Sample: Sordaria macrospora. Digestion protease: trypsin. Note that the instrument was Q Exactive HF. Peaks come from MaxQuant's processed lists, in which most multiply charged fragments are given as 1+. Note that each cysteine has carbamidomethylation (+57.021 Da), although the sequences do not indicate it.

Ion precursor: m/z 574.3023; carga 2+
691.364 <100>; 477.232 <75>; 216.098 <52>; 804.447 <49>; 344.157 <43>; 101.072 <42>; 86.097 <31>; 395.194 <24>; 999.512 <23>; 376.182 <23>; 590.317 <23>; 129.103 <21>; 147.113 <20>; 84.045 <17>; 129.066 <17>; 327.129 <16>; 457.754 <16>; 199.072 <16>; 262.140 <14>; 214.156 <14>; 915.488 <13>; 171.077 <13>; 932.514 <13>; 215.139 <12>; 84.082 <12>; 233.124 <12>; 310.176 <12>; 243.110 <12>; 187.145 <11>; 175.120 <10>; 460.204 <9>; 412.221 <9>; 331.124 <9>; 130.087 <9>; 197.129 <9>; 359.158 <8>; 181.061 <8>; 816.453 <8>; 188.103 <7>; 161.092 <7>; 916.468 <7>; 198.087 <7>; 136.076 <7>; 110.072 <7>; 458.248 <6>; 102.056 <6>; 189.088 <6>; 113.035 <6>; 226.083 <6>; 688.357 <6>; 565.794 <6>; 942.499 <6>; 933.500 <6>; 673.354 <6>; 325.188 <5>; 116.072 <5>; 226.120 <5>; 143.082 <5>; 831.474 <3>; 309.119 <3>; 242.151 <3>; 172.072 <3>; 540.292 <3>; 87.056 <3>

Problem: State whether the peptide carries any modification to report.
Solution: No reportable modification.

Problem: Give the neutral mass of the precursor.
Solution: The calculation (m/z − 1.00728) × 2 returns 1146.590 Da.

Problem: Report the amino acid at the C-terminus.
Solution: Lysine, symbol K.

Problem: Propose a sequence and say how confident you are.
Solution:
* TNQITITNDK | near certain

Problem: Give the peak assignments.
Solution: 84.045 [imm(Q-NH3)], 84.082 [imm(K-NH3)], 86.097 [imm(L/I)], 87.056 [imm(N)], 101.072 [imm(Q)], 129.103 [y_1-H2O], 130.087 [y_1-NH3], 147.113 [y_1], 187.145 [IT-CO internal], 188.103 [a_2], 197.129 [IT-H2O internal], 198.087 [b_2-H2O], 199.072 [b_2-NH3], 214.156 [QI-CO internal], 215.139 [IT internal], 216.098 [b_2], 242.151 [QI internal], 243.110 [NQ internal], 262.140 [y_2], 327.129 [b_3-NH3], 331.124 [TND internal], 344.157 [b_3], 359.158 [y_3-NH3], 376.182 [y_3], 457.754 [y_8-H2O++], 458.248 [y_8-NH3++], 460.204 [y_4-NH3], 477.232 [y_4], 565.794 [parent-NH3++], 590.317 [y_5], 673.354 [y_6-H2O], 691.364 [y_6], 804.447 [y_7], 915.488 [y_8-NH3], 932.514 [y_8]

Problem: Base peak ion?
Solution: It is y_6 at m/z 691.364: the last 6 residues (TITNDK), charge 1+.